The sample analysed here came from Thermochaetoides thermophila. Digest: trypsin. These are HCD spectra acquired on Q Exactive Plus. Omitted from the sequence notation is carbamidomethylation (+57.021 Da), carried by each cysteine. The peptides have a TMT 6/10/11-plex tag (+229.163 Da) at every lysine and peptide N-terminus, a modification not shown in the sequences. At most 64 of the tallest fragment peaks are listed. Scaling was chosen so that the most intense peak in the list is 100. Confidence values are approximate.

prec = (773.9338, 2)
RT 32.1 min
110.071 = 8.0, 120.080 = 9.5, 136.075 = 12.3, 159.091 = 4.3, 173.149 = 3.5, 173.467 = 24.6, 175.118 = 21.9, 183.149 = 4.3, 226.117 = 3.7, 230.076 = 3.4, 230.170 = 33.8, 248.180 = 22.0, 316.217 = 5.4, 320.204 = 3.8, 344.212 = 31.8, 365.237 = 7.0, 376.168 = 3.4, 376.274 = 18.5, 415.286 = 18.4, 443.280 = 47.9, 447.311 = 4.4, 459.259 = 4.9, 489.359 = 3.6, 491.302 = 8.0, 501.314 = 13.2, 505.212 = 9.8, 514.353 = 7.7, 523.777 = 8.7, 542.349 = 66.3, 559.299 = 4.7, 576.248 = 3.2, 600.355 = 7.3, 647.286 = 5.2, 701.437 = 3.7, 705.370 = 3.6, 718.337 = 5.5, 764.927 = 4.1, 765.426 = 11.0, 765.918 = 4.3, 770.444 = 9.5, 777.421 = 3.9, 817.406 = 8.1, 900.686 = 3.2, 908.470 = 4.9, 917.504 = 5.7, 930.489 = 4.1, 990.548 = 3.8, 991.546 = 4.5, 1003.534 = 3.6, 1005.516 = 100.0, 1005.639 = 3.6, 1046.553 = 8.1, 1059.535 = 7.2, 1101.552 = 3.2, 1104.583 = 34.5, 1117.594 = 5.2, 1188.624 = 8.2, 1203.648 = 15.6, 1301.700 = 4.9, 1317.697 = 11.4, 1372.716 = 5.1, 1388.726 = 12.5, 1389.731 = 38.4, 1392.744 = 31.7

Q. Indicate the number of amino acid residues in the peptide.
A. 12 residues in total.

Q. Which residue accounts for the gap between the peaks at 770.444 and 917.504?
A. They sit 147.060 apart, and that matches phenylalanine (F) (residue mass 147.068).

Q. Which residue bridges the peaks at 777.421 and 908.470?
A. Gap: 131.049 | Match: methionine (M) | Residue mass: 131.040

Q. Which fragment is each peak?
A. 120.08 (Imm-F); 175.12 (y1); 230.17 (tag ion); 316.22 (a1); 344.21 (b1); 376.17 (internal PMF); 415.29 (a2); 443.28 (b2); 501.31 (y5); 505.21 (internal PMFE); 514.35 (a3); 542.35 (b3); 576.25 (internal PMFEA); 647.29 (internal PMFEAA); 764.93 (prec-H2O++); 765.43 (prec-NH3++); 770.44 (b5); 777.42 (y7); 908.47 (y8); 917.50 (b6); 1005.52 (y9); 1046.55 (b7); 1104.58 (y10); 1117.59 (b8); 1188.62 (b9); 1203.65 (y11); 1301.70 (b10)

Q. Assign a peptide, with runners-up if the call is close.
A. NVVPMFEAALAR
Estimated confidence: 99%

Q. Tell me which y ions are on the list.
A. y1, y5, y7, y8, y9, y10 and y11.

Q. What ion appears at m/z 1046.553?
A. m/z 1046.553 = b7; the first 7 residues (NVVPMFE), charge 1+.